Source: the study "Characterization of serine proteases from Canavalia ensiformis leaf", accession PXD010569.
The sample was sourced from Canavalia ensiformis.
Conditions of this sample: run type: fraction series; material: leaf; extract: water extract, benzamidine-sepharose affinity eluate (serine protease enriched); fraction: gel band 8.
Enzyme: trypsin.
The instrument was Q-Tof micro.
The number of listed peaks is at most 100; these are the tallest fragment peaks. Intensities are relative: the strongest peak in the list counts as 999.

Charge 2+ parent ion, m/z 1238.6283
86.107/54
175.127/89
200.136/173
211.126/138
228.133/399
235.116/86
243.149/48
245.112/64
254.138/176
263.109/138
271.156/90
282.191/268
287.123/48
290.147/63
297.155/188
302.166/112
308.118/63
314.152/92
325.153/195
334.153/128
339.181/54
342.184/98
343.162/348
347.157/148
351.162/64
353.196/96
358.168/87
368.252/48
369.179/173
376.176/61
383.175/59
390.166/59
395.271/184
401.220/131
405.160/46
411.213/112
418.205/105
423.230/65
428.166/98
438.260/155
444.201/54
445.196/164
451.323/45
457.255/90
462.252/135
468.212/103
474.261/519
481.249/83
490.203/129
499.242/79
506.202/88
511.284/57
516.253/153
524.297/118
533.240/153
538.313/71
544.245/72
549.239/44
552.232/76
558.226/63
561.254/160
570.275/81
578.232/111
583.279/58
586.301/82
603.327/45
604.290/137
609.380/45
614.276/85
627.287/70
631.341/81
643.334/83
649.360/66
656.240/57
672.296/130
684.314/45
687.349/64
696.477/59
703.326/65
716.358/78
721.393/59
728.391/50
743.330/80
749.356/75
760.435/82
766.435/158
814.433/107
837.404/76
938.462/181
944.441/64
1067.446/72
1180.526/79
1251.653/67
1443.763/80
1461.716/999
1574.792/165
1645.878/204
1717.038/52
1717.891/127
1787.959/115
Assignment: NLDFAQAAALPLAIETAYEGLER
Conf.: 99%
Alternative assignments: -
Formula: C111H174N28O36
Monoisotopic mass: 2475.2646 Da
Precursor mass error: -9.1 ppm
Explained intensity: 39%
Neutral mass: 2475.242 Da
Order not fixed by the main ion series: N1-L2, F4-A5, P11-L12, A13-E15, A17-Y18, G20-R23
Identified fragments: 1461.716: y13, 474.261: y4, 228.133: b2, 343.162: b3, 1645.878: y15, 325.153: b3-H2O, 938.462: y8, 200.136: a2, 1574.792: y14, 561.254: b5, 672.296: b6-NH3, 1787.959: y17, 814.433: y15-H2O++, 418.205: internal FAQA, 457.255: y4-NH3, 586.301: y5-NH3, 743.330: b7-NH3, 1443.763: y13-H2O, 837.404: y7, 749.356: y6-NH3, 544.245: b5-NH3, 1251.653: y11, 603.327: y5